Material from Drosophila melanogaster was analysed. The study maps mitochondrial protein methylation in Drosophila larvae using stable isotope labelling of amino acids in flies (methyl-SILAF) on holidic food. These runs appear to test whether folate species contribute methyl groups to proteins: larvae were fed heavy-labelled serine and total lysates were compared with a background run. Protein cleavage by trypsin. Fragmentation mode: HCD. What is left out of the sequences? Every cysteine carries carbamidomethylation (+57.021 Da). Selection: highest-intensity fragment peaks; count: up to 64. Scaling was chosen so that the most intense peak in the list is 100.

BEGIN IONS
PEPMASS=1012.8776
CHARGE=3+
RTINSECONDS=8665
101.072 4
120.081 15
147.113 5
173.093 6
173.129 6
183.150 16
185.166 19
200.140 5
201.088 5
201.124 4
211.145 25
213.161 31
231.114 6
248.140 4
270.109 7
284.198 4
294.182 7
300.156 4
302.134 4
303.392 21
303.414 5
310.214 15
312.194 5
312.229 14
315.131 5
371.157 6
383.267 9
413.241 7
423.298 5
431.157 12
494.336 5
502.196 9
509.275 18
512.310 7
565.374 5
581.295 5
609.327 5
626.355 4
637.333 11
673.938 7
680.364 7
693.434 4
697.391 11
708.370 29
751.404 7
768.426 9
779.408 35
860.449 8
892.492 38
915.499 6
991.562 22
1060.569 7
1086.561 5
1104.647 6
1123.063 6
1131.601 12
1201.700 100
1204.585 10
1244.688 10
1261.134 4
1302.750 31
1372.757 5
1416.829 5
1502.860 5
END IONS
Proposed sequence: VLVAENAAFNGFTAESLTPLVLAAQSQFK
ID confidence: near certain, 99%
Lower-ranked matches: -
Modified residues: none
Elemental formula: C139H218N34O42
Monoisotopic mass: 3035.5968 Da
Precursor mass error: +4.7 ppm
Intensity explained: 79%
Bonds covered: 21 of 28
Protein match: LD07532p (wal, Q7KLW5)
Protein's organism: Drosophila melanogaster
Neutral mass: 3035.611 Da
Order taken from the database: V1-L2, N10-G11, F12-E15, S16-L17, S26-Q27
Identified fragments: Q immonium = 101.072 | F immonium = 120.081 | y1 = 147.113 | int(TA) = 173.093 | int(SL-CO) = 173.129 | int(PL-CO) = 183.150 | a2 = 185.166 | int(AE) = 201.088 | int(SL) = 201.124 | int(PL) = 211.145 | b2 = 213.161 | int(LVA) = 284.198 | y2 = 294.182 | int(VAE) = 300.156 | int(TAE) = 302.134 | int(PLV) = 310.214 | int(LTP) = 312.194 | b3 = 312.229 | int(AEN) = 315.131 | b4 = 383.267 | int(LVAE) = 413.241 | int(PLVL) = 423.298 | int(PLVLA) = 494.336 | y4 = 509.275 | b5 = 512.310 | int(PLVLAA) = 565.374 | b6-NH3 = 609.327 | b6 = 626.355 | y5 = 637.333 | b7-NH3 = 680.364 | b7 = 697.391 | y6 = 708.370 | b8-NH3 = 751.404 | b8 = 768.426 | y7 = 779.408 | y8 = 892.492 | b9 = 915.499 | y9 = 991.562 | b11 = 1086.561 | y10 = 1104.647 | y11 = 1201.700 | y12 = 1302.750 | y14 = 1502.860
Probably co-isolated: QFGDAIYNFQSMQHQIATVATEIEAAR [z=3] - y8 = 860.449 | y10 = 1060.569 | y11 = 1131.601 | y12 = 1244.688 | y13 = 1372.757